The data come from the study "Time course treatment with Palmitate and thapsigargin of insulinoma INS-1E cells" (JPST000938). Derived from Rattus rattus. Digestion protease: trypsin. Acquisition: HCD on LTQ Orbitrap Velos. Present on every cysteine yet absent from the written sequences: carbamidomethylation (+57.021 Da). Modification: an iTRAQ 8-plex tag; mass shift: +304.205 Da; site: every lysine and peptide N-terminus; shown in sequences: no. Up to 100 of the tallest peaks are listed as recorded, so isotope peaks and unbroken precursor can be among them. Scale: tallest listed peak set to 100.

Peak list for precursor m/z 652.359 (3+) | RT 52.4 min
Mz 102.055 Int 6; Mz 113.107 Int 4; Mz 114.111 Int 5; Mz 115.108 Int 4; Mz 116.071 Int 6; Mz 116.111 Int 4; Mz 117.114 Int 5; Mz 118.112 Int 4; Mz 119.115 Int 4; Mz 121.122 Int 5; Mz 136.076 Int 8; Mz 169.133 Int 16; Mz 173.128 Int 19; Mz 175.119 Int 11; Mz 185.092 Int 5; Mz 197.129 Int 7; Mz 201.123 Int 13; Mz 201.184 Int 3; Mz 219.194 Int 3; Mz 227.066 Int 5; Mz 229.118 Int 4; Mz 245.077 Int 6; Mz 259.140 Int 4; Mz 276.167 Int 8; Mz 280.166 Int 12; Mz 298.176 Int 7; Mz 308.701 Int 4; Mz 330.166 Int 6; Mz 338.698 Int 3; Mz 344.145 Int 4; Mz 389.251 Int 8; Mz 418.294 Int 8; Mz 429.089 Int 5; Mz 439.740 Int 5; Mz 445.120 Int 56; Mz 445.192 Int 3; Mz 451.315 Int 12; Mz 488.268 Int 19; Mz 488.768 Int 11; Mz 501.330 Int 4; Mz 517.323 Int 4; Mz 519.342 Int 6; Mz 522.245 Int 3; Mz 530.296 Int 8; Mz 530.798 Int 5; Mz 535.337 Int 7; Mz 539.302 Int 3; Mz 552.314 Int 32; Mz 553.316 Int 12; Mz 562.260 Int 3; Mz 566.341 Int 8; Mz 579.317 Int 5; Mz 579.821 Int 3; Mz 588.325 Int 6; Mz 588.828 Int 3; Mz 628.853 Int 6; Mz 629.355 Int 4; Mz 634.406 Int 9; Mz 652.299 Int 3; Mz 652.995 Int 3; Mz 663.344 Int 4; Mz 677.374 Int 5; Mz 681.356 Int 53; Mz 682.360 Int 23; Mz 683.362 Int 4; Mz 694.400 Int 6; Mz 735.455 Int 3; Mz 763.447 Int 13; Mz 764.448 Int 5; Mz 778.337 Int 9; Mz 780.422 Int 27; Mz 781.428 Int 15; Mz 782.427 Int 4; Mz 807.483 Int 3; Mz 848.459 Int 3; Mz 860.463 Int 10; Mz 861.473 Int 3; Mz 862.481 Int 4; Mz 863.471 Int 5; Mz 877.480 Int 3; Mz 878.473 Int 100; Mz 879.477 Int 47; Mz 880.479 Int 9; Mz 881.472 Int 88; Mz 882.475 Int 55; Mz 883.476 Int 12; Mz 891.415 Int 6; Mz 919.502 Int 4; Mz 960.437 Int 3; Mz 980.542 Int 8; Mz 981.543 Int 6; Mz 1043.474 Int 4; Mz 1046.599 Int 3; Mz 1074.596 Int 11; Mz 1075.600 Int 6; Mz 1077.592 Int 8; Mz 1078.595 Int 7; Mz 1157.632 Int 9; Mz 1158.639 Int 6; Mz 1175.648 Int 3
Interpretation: unidentified